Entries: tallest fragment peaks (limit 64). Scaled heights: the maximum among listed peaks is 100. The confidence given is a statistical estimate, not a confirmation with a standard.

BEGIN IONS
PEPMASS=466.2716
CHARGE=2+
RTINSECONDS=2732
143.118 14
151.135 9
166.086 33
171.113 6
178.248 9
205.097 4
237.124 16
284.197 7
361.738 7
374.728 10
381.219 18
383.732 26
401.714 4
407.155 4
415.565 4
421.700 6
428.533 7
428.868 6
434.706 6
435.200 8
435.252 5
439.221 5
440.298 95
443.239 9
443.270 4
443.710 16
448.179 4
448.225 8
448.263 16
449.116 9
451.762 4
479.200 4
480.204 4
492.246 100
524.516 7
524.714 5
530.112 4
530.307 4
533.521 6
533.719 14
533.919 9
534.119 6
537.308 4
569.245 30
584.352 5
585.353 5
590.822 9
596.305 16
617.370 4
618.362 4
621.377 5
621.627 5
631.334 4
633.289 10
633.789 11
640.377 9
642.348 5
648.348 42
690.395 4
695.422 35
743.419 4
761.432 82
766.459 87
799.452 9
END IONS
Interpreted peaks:
| m/z | ion |
|---|---|
| 492.246 | y5 |
| 440.298 | b4 |
| 766.459 | b8 |
| 761.432 | y7 |
| 648.348 | y6 |
| 695.422 | b7 |
| 166.086 | y1 |
| 383.732 | b8 2+ |
| 381.219 | y7 2+ |
| 237.124 | y2 |
| 143.118 | a2 |
| 374.728 | b8-H2O 2+ |
| 284.197 | b3 |
| 171.113 | b2 |
| 743.419 | y7-H2O |
What it could be:
1. GIIRPGTAF, 99%
Modified residues: none | Theoretical neutral mass: 930.5287 Da | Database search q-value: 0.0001 | Organism: Homo sapiens | Order taken from the database: G1-I2, P5-T7

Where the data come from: The biological source of the sample is Homo sapiens. Recorded for this sample: material: CD34-enriched hematopoietic progenitor cells from mobilized blood; clinical group: benign (no hematological malignancy); extract: HLA class I peptides (W6/32 immunoaffinity); method: nano-LC-MS/MS, Orbitrap Fusion Lumos, CID, positive. No protease step here; the peptides were measured undigested. Fragmentation = CID.